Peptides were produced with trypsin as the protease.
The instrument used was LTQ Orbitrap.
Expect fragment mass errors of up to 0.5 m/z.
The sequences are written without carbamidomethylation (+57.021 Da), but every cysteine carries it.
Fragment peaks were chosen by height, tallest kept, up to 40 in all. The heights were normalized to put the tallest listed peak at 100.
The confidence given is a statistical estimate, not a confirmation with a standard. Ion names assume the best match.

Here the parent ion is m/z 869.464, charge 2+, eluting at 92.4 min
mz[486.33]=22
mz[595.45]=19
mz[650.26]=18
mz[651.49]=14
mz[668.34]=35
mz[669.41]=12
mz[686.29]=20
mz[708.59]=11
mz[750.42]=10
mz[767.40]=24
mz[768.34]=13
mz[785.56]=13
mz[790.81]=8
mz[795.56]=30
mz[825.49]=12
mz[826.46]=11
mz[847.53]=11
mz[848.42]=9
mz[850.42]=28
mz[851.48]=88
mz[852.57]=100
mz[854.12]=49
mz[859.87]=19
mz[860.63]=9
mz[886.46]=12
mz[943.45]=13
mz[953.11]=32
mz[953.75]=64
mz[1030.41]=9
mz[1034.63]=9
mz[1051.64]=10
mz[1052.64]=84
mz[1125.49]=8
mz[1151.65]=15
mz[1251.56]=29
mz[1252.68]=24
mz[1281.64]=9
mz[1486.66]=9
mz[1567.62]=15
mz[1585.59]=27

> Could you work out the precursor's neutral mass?
A neutral mass of 1736.913 Da follows from (m/z − 1.00728) × 2.

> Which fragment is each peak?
{"595.45": "y5", "708.59": "y6 +L", "795.56": "y7 +S", "852.57": "y8 +G", "953.75": "y9 +T", "1052.64": "y10 +V", "1151.65": "y11 +V", "486.33": "b4", "686.29": "b6 +TV", "785.56": "b7 +V", "886.46": "b8 +T", "943.45": "b9 +G", "1030.41": "b10 +S", "1486.66": "b14", "1585.59": "b15 +V", "1034.63": "y10-H2O", "668.34": "b6-H2O", "767.40": "b7-H2O", "1125.49": "b11-H2O"}

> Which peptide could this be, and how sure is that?
* ENIETVVTGSLDDLVK[Label:13C(6)]	near certain, 99%

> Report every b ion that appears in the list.
b4, b6, b7, b8, b9, b10, b14 and b15.